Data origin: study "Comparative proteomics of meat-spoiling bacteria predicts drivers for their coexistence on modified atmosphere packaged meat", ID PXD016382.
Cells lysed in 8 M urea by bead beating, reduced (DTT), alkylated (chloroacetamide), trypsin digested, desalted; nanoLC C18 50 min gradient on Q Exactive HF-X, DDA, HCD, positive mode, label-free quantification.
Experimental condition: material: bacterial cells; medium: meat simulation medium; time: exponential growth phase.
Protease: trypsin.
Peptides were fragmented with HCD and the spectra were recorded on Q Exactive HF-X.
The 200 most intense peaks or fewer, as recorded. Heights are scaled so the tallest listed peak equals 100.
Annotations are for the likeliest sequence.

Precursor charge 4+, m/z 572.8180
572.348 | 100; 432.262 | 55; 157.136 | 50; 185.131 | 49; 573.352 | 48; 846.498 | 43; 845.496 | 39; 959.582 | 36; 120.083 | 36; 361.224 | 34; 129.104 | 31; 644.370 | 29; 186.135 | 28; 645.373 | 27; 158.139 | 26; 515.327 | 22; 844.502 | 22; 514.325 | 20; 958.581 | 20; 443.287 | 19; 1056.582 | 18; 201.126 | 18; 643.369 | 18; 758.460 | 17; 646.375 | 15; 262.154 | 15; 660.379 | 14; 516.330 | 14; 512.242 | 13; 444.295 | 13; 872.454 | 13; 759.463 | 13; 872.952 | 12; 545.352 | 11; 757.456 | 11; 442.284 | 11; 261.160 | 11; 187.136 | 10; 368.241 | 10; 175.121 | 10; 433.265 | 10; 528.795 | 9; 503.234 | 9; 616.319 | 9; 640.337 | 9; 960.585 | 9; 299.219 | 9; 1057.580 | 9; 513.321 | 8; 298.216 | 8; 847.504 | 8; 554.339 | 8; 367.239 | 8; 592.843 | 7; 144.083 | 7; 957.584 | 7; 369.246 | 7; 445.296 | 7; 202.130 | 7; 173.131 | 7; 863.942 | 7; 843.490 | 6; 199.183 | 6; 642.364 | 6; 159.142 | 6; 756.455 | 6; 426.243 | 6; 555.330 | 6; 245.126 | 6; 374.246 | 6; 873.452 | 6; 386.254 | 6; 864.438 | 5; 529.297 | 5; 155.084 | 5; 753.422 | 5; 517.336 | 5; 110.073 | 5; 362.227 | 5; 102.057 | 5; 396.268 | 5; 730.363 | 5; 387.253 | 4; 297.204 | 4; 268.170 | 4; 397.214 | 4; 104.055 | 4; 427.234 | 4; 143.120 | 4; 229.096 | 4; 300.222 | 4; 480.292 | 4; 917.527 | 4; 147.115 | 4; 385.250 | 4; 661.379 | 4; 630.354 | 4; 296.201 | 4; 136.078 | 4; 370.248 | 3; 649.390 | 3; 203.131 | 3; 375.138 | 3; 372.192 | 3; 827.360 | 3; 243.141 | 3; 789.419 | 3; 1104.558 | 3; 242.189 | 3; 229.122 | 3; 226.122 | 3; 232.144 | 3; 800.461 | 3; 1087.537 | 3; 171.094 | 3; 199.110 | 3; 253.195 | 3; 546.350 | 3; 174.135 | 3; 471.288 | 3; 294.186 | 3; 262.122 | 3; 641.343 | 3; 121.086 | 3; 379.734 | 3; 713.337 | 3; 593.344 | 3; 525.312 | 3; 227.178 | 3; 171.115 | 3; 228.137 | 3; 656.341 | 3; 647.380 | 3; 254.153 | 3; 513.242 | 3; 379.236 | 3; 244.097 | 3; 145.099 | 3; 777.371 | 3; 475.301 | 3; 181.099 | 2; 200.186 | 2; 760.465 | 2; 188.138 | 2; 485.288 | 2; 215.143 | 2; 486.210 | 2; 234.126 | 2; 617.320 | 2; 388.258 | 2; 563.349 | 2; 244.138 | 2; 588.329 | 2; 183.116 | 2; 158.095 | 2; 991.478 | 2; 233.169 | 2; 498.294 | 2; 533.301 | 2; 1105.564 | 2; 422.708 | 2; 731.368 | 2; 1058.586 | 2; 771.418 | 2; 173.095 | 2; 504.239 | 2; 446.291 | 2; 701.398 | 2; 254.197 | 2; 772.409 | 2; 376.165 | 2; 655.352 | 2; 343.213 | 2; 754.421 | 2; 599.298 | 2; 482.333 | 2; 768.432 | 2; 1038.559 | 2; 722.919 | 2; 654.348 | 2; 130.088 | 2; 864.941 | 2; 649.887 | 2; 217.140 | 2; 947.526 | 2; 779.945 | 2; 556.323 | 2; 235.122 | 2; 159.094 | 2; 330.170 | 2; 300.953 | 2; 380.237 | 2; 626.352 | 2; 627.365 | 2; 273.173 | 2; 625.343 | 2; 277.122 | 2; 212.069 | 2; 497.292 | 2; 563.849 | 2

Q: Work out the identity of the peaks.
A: E immonium 102.057, M immonium 104.055, F immonium 120.083, F immonium isotope 121.086, y1-NH3 158.095, y1 175.121, b2-NH3 226.122, y2-NH3 245.126, y2 262.154, int. PGL 268.170, y3-H2O 343.213, y3 361.224, y3 isotope 362.227, b3 372.192, int. NEM 375.138, int. NNF 376.165, int. IKPG 396.268, int. PGLE 397.214, b7 2+ 422.708, y4 432.262, y4 isotope 433.265, b4-NH3 486.210, b4 503.234, b4 isotope 504.239, int. PGLED 512.242, int. PGLED isotope 513.242, y10 2+ 528.795, y10 2+ isotope 529.297, y5 545.352, y5 isotope 546.350, y11 2+ 592.843, y11 2+ isotope 593.344, b5-NH3 599.298, b5 616.319, b5 isotope 617.320, y6-H2O 642.364, y12 2+ 649.390, y12 2+ isotope 649.887, y6 660.379, y6 isotope 661.379, b6-NH3 713.337, y13 2+ 722.919, b6 730.363, b6 isotope 731.368, y14 2+ 779.945, y7 789.419, b15-NH3 2+ 863.942, b15-NH3 2+ isotope 864.438, b15-NH3 2+ 2nd isotope 864.941, b15 2+ 872.454, b15 2+ isotope 872.952, b15 2+ 2nd isotope 873.452, b8 991.478, y10 1056.582, y10 isotope 1057.580, y10 2nd isotope 1058.586, b9-NH3 1087.537, b9 1104.558, b9 isotope 1105.564

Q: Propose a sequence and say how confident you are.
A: KNEMINNFIKPGLEDLAVSR
Confidence: very high, 99%

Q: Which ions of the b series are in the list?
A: b3, b4, b5, b6, b7, b8, b9 and b15.

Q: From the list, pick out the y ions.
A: y1, y2, y3, y4, y5, y6, y7, y10, y11, y12, y13 and y14.

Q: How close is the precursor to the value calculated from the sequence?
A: Error +19.0 ppm vs. calculated m/z 572.8071.

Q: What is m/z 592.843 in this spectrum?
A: The ion y11 2+ gives the peak at m/z 592.843; it corresponds to the last 11 residues (KPGLEDLAVSR), charge 2+.